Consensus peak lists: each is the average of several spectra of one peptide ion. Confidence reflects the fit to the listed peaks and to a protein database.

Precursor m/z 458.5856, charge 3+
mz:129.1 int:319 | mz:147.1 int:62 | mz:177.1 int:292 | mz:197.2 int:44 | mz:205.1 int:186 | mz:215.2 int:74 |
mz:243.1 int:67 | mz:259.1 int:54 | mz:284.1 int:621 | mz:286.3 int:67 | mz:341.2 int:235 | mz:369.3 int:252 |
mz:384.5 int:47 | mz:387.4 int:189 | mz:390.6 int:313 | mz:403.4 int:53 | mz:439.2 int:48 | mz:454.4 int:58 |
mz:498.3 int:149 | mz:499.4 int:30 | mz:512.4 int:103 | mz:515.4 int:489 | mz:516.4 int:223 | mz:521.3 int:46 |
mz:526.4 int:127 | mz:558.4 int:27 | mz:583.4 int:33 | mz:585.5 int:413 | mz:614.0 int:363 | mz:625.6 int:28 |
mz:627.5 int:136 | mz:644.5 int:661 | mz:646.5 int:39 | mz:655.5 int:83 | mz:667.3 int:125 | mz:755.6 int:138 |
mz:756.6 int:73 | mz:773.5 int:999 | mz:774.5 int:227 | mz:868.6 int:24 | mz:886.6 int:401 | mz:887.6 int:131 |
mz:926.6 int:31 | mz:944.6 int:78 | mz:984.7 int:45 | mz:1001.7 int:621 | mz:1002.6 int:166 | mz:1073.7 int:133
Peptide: FGPADIEELVRK (prob. 99%)
PTMs: none | Formula: C62H100N16O19 | Intensity explained: 75% | Bond coverage: 8 of 11 | Residues whose order the peaks leave open: P3-A4, L9-R11
Matched peaks:
mz,ion
147.1,y1
177.1,a2
205.1,b2
284.1,b3-H2O
286.3,y2-NH3
387.4,y6++
390.6,y10+++
498.3,y4-NH3
499.4,y4-NH3 isotope
515.4,y4
516.4,y4 isotope
583.4,b6-H2O
585.5,y10++
614.0,y11++
627.5,y5-NH3
644.5,y5
773.5,y6
774.5,y6 isotope
868.6,y7-H2O
886.6,y7
887.6,y7 isotope
984.7,y8-NH3
1001.7,y8
1002.6,y8 isotope

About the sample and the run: Sample: Zea mays. Fragmentation = HCD. Fragment m/z values are accurate only to about 0.5.